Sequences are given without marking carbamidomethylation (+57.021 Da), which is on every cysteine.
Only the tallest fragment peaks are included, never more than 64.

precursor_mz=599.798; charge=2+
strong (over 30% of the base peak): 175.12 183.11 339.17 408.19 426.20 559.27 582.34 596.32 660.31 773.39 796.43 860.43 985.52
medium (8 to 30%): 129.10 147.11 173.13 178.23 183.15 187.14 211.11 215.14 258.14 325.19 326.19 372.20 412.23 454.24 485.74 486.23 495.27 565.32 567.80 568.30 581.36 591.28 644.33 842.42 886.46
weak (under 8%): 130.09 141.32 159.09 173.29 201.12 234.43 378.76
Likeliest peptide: (-17.03)-QVQSLTM(+15.99)HQK [very strong]
Mods: cyclisation to pyroglutamate on the N-terminus and oxidation on M7
Cleavages seen: 7 of 9
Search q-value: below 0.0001
Neutral mass: 1197.581 Da
Fragment ions:
mz,ion
129.10,y1-H2O+
130.09,y1-NH3+
147.11,y1+
173.13,int. SL-CO
183.11,a2+
187.14,int. LT-CO
201.12,int. SL
211.11,b2+
215.14,int. LT
258.14,y2-NH3+
339.17,b3+
408.19,b4-H2O+
412.23,y3+
426.20,b4+
485.74,y8-H2O++
486.23,y8-NH3++
495.27,y4-CH4SO+
559.27,y4+
567.80,parent-CH4SO++
591.28,parent-NH3++
596.32,y5-CH4SO+
660.31,y5+
773.39,y6+
796.43,y7-CH4SO+
842.42,y7-H2O+
860.43,y7+

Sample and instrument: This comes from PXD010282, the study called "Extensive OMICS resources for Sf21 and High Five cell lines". Organisms in this study: Spodoptera frugiperda and Trichoplusia ni. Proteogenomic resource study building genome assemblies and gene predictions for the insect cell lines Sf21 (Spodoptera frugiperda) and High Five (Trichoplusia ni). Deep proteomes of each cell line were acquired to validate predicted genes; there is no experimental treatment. Sample details: strain: High Five; material: cells; extract: tryptic peptides, high pH reversed-phase prefractionated; method: MaxQuant Andromeda peak list, HCD FTMS. Proteins were subjected to digestion with trypsin. Where isotope peaks gave a fragment's charge, it was converted to its singly charged m/z.